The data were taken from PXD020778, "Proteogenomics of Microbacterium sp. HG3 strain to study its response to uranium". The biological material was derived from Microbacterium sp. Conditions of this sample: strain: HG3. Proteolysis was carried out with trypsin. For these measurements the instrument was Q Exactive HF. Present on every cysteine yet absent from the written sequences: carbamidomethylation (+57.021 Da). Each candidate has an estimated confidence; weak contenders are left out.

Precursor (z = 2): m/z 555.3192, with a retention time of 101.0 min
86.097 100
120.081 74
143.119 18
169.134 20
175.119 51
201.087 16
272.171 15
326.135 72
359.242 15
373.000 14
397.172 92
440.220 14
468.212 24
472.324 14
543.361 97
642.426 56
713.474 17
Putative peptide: (pyro)-QDVAAVALALR 99%
Mods: cyclisation to pyroglutamate on the N-terminus
Formula: C49H84N14O15
Monoisotopic mass: 1108.6241 Da
Precursor error: -0.2 ppm
Matched intensity: 76%
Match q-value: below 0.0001
Measured neutral mass: 1108.624 Da
Annotation:
86.10 → immonium L/I
175.12 → y1
326.14 → b3
359.24 → y3
397.17 → b4
468.21 → b5
472.32 → y4
543.36 → y5
642.43 → y6
713.47 → y7